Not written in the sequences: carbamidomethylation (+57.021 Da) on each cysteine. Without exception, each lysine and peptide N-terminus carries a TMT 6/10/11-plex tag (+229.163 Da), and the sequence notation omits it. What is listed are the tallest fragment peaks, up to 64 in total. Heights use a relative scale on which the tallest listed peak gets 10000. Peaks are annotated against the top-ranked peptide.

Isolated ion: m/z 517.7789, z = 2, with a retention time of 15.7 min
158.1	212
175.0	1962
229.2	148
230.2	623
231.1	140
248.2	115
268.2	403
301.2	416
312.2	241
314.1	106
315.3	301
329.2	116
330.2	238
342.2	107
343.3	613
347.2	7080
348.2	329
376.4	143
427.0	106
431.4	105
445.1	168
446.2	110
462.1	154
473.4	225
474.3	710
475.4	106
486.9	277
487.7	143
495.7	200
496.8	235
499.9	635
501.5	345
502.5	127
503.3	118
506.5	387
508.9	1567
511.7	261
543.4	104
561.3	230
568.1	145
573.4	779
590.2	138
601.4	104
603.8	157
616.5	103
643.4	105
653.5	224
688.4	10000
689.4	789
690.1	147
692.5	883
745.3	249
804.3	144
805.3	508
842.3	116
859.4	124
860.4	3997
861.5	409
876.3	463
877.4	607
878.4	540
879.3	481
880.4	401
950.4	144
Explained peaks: 175.0 y1 +R | 347.2 y3 +GD | 561.3 y5 +VD | 692.5 y6 +M | 343.3 b1 +L | 474.3 b2 +M | 573.4 b3 +V | 688.4 b4 +D | 745.3 b5 +G | 860.4 b6 +D | 158.1 y1-NH3 | 330.2 y3-NH3 | 315.3 a1 | 508.9 precursor-H2O²⁺ | 475.4 b2 isotope | 689.4 b4 isotope | 861.5 b6 isotope
Sequences that fit:
- LMVDGDR [almost certain, 99%]
Formula: C40[13C]4H76N11[15N]O14S; Monoisotopic mass: 1033.5429 Da; Mass error: +0.3 ppm; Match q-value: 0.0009; Species: Mus musculus; Observed mass: 1033.543 Da; Residues whose order the peaks leave open: none

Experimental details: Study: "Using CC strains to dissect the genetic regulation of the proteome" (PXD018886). Origin (species): Mus musculus. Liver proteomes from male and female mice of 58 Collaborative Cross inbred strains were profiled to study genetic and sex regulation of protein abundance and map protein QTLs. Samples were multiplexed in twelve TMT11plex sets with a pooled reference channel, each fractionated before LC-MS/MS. Protease for the digest: trypsin. How were the spectra acquired? On Orbitrap Fusion Lumos, using CID. The fragment scans are low resolution (about ±0.5 m/z).